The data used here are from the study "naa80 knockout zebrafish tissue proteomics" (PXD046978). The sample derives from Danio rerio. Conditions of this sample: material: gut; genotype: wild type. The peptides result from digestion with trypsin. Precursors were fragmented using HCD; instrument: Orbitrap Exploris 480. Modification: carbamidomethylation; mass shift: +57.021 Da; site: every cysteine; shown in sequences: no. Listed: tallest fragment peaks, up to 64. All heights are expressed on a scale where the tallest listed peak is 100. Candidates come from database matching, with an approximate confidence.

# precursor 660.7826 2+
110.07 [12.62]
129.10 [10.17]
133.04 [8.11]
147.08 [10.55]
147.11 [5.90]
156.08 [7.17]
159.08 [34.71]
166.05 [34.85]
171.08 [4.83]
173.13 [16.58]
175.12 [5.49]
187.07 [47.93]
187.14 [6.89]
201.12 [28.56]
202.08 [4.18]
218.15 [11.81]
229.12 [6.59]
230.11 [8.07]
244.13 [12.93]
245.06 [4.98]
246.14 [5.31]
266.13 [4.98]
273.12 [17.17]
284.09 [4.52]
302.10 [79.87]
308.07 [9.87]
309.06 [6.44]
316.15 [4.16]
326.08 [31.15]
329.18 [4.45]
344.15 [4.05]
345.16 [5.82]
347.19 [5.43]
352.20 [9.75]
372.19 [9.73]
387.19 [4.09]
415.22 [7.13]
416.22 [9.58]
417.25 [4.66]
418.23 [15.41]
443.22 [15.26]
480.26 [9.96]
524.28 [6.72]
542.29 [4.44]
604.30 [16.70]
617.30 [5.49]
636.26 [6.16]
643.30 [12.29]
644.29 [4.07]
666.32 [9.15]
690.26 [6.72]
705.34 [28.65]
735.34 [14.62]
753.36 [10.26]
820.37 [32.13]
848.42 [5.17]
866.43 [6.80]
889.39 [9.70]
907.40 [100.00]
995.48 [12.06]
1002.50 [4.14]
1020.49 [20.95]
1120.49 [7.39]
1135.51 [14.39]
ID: TLHQGESLECM[Oxidation] (confident, 99%)
Modifications: oxidation on M11; Molecular formula: C52H85N15O21S2; Matched intensity: 20%; Cleavages seen: 7 of 10; Source protein: Coatomer subunit epsilon (cope, Q5U3E8); Residues: 131-141; Organism: Danio rerio; Stretches of unproven order: T1-H3, G5-E6
Fragment matches: 110.07 is imm(H), 133.04 is imm(C(cam)), 166.05 is y1, 187.14 is a2, 308.07 is y2-H2O, 326.08 is y2, 352.20 is b3, 480.26 is b4, 666.32 is b6, 735.34 is b7-H2O, 753.36 is b7, 848.42 is b8-H2O, 866.43 is b8, 995.48 is b9